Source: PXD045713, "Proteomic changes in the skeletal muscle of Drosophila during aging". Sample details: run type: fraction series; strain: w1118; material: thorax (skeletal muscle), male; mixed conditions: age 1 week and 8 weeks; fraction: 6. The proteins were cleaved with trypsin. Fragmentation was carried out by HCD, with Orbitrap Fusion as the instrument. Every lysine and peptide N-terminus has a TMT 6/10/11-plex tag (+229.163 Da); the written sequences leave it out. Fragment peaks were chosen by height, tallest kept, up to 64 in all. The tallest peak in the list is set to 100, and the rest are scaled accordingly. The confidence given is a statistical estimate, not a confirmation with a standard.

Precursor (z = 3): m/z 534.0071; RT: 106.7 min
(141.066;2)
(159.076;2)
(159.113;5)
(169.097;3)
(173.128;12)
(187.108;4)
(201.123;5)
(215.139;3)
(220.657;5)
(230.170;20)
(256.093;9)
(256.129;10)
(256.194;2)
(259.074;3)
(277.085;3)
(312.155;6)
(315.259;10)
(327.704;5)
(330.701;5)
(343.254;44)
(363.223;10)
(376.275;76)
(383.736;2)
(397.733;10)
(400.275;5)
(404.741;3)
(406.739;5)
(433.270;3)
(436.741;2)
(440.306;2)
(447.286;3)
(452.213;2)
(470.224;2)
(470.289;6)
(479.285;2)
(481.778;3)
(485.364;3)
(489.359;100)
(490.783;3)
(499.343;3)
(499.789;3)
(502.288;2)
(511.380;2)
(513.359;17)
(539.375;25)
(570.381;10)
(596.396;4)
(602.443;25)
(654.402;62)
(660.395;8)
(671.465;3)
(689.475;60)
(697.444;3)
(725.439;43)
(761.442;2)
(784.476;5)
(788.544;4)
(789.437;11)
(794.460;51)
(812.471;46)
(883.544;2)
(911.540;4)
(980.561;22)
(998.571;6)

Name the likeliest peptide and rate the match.
1) IPVDASVSLLK (99%)

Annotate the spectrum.
m/z 141.066: int(AS-H2O)
m/z 159.076: int(AS)
m/z 159.113: int(SV-CO)
m/z 169.097: int(SV-H2O)
m/z 173.128: int(SL-CO)
m/z 187.108: int(SV)
m/z 201.123: int(SL)
m/z 230.170: whole tag
m/z 312.155: int(PVD)
m/z 315.259: a1
m/z 343.254: b1
m/z 376.275: y1
m/z 440.306: b2
m/z 470.224: int(PVDAS)
m/z 489.359: y2
m/z 511.380: a3
m/z 539.375: b3
m/z 602.443: y3
m/z 654.402: b4
m/z 671.465: y4-H2O
m/z 689.475: y4
m/z 697.444: a5
m/z 725.439: b5
m/z 784.476: a6
m/z 788.544: y5
m/z 794.460: b6-H2O
m/z 812.471: b6
m/z 883.544: a7
m/z 911.540: b7
m/z 980.561: b8-H2O
m/z 998.571: b8

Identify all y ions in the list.
y1, y2, y3, y4 and y5.